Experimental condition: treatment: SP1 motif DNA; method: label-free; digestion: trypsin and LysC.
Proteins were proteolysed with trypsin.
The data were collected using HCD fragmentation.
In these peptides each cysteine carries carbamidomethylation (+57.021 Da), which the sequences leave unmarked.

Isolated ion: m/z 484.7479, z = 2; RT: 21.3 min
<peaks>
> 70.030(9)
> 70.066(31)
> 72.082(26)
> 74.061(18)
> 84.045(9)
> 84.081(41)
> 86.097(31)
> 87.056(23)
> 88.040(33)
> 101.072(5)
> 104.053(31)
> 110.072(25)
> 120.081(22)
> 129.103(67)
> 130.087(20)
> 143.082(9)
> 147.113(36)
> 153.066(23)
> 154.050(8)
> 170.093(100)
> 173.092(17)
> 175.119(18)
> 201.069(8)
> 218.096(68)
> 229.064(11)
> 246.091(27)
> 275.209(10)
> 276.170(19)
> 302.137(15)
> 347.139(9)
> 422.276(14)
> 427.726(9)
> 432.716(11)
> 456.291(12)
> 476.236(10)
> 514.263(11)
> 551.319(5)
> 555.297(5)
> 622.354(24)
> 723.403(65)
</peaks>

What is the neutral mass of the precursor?
With 1.00728 as the proton mass, (m/z − 1.00728) × 2 = 967.481 Da.

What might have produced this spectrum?
NMTAEFKK (99%)

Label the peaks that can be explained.
y1 (147.11) | y2 (275.21) | y3 (422.28) | y4 (551.32) | y5 (622.35) | y6 (723.40) | y7++ (427.73) | b2 (246.09) | b3 (347.14) | y1-H2O (129.10) | y1-NH3 (130.09) | b2-NH3 (229.06) | a1 (87.06) | a2 (218.10) | precursor-NH3++ (476.24) | internal-TA (173.09) | internal-FK (276.17) | internal-TAE (302.14) | Imm-T (74.06) | Imm-E-H2O (84.05) | Imm-K-NH3 (84.08) | Imm-M (104.05) | Imm-F (120.08)